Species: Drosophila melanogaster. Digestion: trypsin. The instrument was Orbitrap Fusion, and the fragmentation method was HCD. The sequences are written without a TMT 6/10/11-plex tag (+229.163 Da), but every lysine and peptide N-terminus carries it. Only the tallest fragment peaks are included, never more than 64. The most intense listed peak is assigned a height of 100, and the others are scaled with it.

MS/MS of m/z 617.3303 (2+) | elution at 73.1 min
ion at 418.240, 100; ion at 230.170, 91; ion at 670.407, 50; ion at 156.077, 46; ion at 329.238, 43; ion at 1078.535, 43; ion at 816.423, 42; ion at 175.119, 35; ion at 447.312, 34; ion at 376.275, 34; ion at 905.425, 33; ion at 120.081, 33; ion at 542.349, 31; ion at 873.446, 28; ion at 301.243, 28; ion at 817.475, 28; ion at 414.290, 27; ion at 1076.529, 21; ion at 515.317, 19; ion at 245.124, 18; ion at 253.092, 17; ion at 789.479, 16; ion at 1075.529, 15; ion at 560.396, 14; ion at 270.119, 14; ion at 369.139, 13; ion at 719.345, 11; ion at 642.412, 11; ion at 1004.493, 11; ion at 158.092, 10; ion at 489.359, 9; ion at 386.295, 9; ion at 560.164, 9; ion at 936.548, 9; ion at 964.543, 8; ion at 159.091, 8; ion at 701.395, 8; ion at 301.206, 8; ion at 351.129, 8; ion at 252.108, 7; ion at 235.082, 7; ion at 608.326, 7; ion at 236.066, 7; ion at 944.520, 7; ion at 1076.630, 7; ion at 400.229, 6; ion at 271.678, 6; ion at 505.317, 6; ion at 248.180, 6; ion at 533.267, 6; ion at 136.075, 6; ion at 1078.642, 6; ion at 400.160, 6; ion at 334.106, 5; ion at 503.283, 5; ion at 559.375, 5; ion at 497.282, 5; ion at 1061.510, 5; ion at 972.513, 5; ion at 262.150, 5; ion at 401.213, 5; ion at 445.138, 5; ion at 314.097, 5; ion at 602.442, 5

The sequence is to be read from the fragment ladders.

Neutral mass 1232.646 Da (precursor m/z 617.3303, 2+).

y ladder, read from the C-terminal end, beginning with water plus a proton (19.018):
y1 175.119: +156.101 = R
y2 262.150: +87.031 = S
y? 418.240: +156.090 = possibly R, or G + V (order not shown)
y? 533.267: +115.027 = D
y? 719.345: +186.078 = W
y? 905.425: +186.080 = W
Mass difference, last y ion to MH+: 328.23 = V with the terminal +229.16

Stepping through the b ions from the N-terminus, beginning from a proton (1.007):
b1 329.238: +328.231 = V with the terminal +229.16
b2 515.317: +186.079 = W
b3 701.395: +186.078 = W
b4 816.423: +115.028 = D
b5 873.446: +57.023 = G
b6 972.513: +99.067 = V
Delta mass, final b ion to full peptide (MH+ minus water): 243.13 = possibly R + S (order not shown)

Assigned peptide VWWDGVSR, theoretical mass 1232.650 Da.

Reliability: secure, 99%
Peak labels:
175.119: y1+
262.150: y2+
418.240: y4+
533.267: y5+
719.345: y6+
905.425: y7+
329.238: b1+
515.317: b2+
701.395: b3+
816.423: b4+
873.446: b5+
972.513: b6+
158.092: y1-NH3+
245.124: y2-NH3+
400.229: y4-H2O+
401.213: y4-NH3+
301.243: a1+
944.520: a6+
608.326: parent-H2O++
159.091: imm W
230.170: tag ion